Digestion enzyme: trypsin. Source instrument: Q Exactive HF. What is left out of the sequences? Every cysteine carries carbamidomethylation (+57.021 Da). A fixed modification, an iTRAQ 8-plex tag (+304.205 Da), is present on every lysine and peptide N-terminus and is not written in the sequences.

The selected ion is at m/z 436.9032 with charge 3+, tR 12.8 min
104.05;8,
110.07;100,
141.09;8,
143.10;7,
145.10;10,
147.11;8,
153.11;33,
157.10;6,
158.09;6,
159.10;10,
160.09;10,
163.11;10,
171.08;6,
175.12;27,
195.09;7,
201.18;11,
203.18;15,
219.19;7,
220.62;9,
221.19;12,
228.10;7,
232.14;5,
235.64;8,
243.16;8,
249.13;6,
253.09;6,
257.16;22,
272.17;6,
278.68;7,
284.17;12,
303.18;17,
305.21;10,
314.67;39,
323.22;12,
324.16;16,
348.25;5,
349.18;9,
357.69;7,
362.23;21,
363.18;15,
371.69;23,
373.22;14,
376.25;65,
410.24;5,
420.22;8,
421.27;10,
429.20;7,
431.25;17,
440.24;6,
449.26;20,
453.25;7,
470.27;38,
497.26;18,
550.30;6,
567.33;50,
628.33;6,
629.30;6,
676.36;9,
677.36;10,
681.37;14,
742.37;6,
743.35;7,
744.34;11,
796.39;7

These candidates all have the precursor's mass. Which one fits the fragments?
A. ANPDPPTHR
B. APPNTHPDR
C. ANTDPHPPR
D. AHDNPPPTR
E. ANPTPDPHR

D; AHDNPPPTR. The b and y ion matches total 2 for A, 2 for B, 3 for C, 14 for D and 2 for E.

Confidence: firm, 99%
Fragment assignments:
110.07 immonium H
158.09 y1-NH3
175.12 y1
235.64 y4++
253.09 int(HD)
257.16 b2++
284.17 y5++
305.21 intact tag
314.67 b3++
348.25 a1
363.18 b4-NH3++
371.69 b4++
373.22 y3
376.25 b1
420.22 b5++
453.25 y4-NH3
470.27 y4
550.30 y5-NH3
567.33 y5
628.33 b3
681.37 y6
796.39 y7